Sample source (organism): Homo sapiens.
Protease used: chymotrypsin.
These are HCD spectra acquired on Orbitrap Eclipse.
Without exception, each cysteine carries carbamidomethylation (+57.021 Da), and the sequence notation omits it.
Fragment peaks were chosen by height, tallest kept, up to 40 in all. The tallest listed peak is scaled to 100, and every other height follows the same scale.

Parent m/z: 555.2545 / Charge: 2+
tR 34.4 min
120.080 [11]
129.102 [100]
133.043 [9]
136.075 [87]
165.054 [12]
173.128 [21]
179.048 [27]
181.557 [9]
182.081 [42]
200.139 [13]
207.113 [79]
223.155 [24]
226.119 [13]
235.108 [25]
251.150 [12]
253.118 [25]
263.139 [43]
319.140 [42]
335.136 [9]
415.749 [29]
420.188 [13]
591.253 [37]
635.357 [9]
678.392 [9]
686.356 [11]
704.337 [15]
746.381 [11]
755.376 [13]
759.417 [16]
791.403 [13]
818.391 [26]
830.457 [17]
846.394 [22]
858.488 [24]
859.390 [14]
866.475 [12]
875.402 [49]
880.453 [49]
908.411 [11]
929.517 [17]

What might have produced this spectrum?
AYGNLGNTHY
ID confidence: 0.99
Not ruled out: none close

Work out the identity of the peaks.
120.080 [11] ?
129.102 [100] ?
133.043 [9] ?
136.075 [87] immonium Y
165.054 [12] ?
173.128 [21] ?
179.048 [27] ?
181.557 [9] ?
182.081 [42] y1
200.139 [13] ?
207.113 [79] a2
223.155 [24] ?
226.119 [13] ?
235.108 [25] b2
251.150 [12] ?
253.118 [25] ?
263.139 [43] ?
319.140 [42] y2
335.136 [9] int YGN
415.749 [29] ?
420.188 [13] y3
591.253 [37] y5
635.357 [9] ?
678.392 [9] ?
686.356 [11] ?
704.337 [15] y6
746.381 [11] ?
755.376 [13] ?
759.417 [16] ?
791.403 [13] ?
818.391 [26] ?
830.457 [17] ?
846.394 [22] ?
858.488 [24] ?
859.390 [14] ?
866.475 [12] ?
875.402 [49] y8
880.453 [49] ?
908.411 [11] ?
929.517 [17] ?

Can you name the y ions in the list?
y1, y2, y3, y5, y6 and y8.